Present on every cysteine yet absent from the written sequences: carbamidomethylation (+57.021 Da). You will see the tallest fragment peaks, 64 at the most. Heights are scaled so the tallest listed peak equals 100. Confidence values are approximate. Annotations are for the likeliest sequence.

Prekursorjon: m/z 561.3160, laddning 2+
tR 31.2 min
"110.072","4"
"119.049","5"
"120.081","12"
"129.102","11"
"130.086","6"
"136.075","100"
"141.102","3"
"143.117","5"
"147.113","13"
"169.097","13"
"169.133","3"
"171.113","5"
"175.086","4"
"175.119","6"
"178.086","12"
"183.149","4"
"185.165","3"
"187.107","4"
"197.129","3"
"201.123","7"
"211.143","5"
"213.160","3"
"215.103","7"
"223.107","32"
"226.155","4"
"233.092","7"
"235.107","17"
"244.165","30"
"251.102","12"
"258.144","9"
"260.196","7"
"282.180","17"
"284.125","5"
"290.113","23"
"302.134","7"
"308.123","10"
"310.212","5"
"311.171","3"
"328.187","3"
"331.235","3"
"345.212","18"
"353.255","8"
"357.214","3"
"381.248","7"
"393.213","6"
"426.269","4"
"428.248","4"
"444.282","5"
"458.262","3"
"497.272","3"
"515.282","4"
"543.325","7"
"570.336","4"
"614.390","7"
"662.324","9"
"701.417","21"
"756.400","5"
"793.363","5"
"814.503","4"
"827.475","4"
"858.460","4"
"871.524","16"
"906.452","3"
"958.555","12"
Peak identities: y1+ +K (147.11); y2+ +P (244.17); y3+ +T (345.21); y4+ +V (444.28); y6+ +AV (614.39); y7+ +S (701.42); y8+ +L (814.50); y9+ +G (871.52); y10+ +S (958.56); b2+ +YS (251.10); b3+ +G (308.12); y1-H2O+ (129.10); y1-NH3+ (130.09); y2-H2O+ (226.16); y3-NH3+ (328.19); y4-H2O+ (426.27); b2-H2O+ (233.09); b3-H2O+ (290.11); a2+ (223.11); int(GL-CO) (143.12); int(GL) (171.11); int(LS) (201.12); int(SGL) (258.14); int(SAVV) (357.21); imm. Y (136.08)
Plausible peptides: {"YSGLSAVVTPK": "99%"}
Formula: C51H84N12O16 | Error: +4.1 ppm | Explained intensity: 61% | Precursor neutral mass: 1120.617 Da | Residues whose order the peaks leave open: A6-V7

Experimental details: Digestion: trypsin. Acquired on Q Exactive with HCD.